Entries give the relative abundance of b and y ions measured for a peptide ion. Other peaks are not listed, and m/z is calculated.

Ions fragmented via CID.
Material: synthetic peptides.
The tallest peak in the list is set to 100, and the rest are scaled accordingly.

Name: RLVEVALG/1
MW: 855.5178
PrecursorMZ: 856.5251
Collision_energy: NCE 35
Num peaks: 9
270.192 3 b2+
359.229 1 y4+
369.261 9 b3+
498.303 100 b4+
587.340 2 y6+
597.372 26 b5+
668.409 48 b6+
700.424 2 y7+
781.493 97 b7+

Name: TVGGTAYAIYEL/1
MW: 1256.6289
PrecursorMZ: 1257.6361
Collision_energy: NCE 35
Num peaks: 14
424.208 6 y3+
487.251 3 b6+
537.292 3 y4+
608.329 6 y5+
650.314 8 b7+
721.352 19 b8+
771.392 33 y6+
834.436 58 b9+
842.429 6 y7+
943.477 6 y8+
997.499 39 b10+
1000.499 3 y9+
1057.520 39 y10+
1126.542 100 b11+

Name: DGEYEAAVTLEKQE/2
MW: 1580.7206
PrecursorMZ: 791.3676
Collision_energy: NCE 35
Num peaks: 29
276.119 11 y2+
302.098 5 b3+
404.214 21 y3+
423.732 2 y7++
465.162 5 b4+
494.769 1 y9++
533.257 21 y4+
559.290 4 y10++
594.204 10 b5+
640.822 6 y11++
646.341 22 y5+
653.812 14 b12++
665.241 14 b6+
705.343 7 y12++
717.841 100 b13++
733.854 50 y13++
736.278 32 b7+
747.388 73 y6+
835.347 58 b8+
846.457 22 y7+
917.494 17 y8+
936.395 23 b9+
988.531 19 y9+
1049.479 12 b10+
1117.573 7 y10+
1178.521 41 b11+
1280.637 3 y11+
1306.616 24 b12+
1434.675 5 b13+

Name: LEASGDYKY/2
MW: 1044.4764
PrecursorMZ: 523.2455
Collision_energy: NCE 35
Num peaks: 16
182.081 12 y1+
243.134 42 b2+
310.176 4 y2+
314.171 10 b3+
401.203 5 b4+
402.182 2 y7++
432.709 8 b8++
473.239 15 y3+
573.251 10 b6+
588.266 2 y4+
645.288 12 y5+
732.320 22 y6+
736.315 7 b7+
803.357 100 y7+
864.410 17 b8+
932.400 6 y8+

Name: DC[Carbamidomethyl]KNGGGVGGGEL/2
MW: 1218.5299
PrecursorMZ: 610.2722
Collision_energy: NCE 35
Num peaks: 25
261.145 3 y2+
276.065 23 b2+
318.166 4 y3+
375.187 8 y4+
404.160 9 b3+
432.209 59 y5+
472.743 2 y11++
480.204 2 b11++
518.203 20 b4+
531.277 34 y6+
544.725 100 b12++
552.759 23 y12++
575.224 10 b5+
588.299 21 y7+
632.246 8 b6+
645.320 13 y8+
689.267 8 b7+
702.342 20 y9+
788.336 85 b8+
816.385 33 y10+
845.357 24 b9+
902.378 13 b10+
944.480 51 y11+
959.400 12 b11+
1088.443 5 b12+

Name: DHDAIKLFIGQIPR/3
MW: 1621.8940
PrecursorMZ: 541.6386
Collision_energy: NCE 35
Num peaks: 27
253.093 32 b2+
272.172 10 y2+
342.214 3 y6++
368.120 10 b3+
385.256 9 y3+
397.214 9 b7++
415.748 4 y7++
439.157 13 b4+
470.748 21 b8++
472.290 5 y8++
513.314 41 y4+
527.290 17 b9++
536.337 66 y9++
552.241 25 b5+
570.336 94 y5+
592.879 11 y10++
619.830 4 b11++
628.398 21 y11++
676.372 3 b12++
680.336 9 b6+
683.420 49 y6+
685.911 100 y12++
793.420 6 b7+
830.488 24 y7+
940.489 4 b8+
943.572 9 y8+
1053.573 1 b9+

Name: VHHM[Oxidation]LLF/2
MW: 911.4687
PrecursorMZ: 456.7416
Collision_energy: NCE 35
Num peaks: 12
166.086 10 y1+
237.135 3 b2+
261.118 2 b4++
279.170 7 y2+
317.660 13 b5++
374.194 100 b3+
392.254 1 y3+
407.207 2 y6++
521.229 2 b4+
634.313 17 b5+
676.349 2 y5+
747.397 18 b6+

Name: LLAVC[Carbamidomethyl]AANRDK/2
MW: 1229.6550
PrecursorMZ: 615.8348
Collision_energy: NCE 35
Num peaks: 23
227.175 27 b2+
262.140 3 y2+
298.213 31 b3+
397.281 8 b4+
417.698 12 y7++
418.241 10 y3+
467.232 32 y8++
485.269 2 b9++
502.751 100 y9++
532.284 15 y4+
542.782 3 b10++
557.312 3 b5+
559.293 24 y10++
603.321 24 y5+
628.349 2 b6+
674.358 37 y6+
699.386 3 b7+
813.429 2 b8+
834.389 92 y7+
933.457 28 y8+
969.530 8 b9+
1004.494 39 y9+
1084.557 20 b10+

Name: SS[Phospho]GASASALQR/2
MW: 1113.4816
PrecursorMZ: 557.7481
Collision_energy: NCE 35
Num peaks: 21
175.119 11 y1+
255.038 5 b2+
303.178 31 y2+
312.059 5 b3+
383.096 35 b4+
402.222 3 y8++
416.262 38 y3+
430.733 4 y9++
470.128 15 b5+
487.299 37 y4+
514.232 6 y10++
541.165 9 b6+
574.331 100 y5+
628.197 5 b7+
645.368 56 y6+
699.234 4 b8+
732.400 90 y7+
803.437 7 y8+
812.319 6 b9+
860.458 12 y9+
940.377 11 b10+

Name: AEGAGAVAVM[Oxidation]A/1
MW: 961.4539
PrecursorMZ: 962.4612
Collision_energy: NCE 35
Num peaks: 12
336.159 3 y3+
407.196 4 y4+
457.204 3 b6+
506.264 11 y5+
556.273 29 b7+
577.301 2 y6+
627.310 44 b8+
634.323 7 y7+
705.360 3 y8+
726.378 100 b9+
762.381 26 y9+
873.413 68 b10+

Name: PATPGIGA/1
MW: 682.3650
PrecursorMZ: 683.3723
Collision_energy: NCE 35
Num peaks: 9
260.160 2 y3+
270.145 1 b3+
317.182 1 y4+
414.235 100 y5+
424.219 3 b5+
515.282 18 y6+
537.303 33 b6+
586.320 2 y7+
594.325 12 b7+

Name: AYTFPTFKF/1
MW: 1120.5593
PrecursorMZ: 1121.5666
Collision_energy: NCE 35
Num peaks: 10
441.250 7 y3+
483.224 2 b4+
580.277 5 b5+
639.350 100 y5+
681.324 5 b6+
786.419 31 y6+
828.393 17 b7+
887.466 27 y7+
956.488 13 b8+
1050.530 3 y8+